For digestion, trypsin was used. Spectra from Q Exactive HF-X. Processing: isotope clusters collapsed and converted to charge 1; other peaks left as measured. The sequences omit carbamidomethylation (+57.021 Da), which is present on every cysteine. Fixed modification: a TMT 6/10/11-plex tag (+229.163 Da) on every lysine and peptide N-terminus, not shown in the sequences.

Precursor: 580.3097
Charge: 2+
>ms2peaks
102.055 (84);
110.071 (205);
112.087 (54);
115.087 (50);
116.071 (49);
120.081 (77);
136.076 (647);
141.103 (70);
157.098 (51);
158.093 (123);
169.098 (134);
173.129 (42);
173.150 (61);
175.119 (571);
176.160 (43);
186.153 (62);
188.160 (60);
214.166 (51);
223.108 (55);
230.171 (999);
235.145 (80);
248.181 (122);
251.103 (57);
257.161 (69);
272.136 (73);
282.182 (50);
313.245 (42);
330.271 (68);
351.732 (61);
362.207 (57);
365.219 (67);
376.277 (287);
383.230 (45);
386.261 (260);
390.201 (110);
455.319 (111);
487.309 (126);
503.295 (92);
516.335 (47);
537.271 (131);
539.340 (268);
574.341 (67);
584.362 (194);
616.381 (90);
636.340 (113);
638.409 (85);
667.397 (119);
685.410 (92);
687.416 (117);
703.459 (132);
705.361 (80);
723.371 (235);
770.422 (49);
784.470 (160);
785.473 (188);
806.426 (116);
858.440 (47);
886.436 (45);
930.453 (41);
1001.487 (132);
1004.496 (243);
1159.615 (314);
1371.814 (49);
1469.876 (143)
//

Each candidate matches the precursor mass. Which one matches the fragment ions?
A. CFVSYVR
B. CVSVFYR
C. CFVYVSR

Candidate A, CFVSYVR. The counts of b and y ions that match are 7 for A, 3 for B and 5 for C.

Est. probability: 0.98
Peaks accounted for: 112.087: imm(R-NH3), 120.081: imm(F), 136.076: imm(Y), 158.093: y1-NH3, 175.119: y1, 230.171: cleaved tag, 257.161: y2-NH3, 362.207: a1, 390.201: b1, 537.271: b2, 636.340: b3, 705.361: b4-H2O, 723.371: b4, 770.422: y6, 858.440: a5, 886.436: b5, 1159.615: prec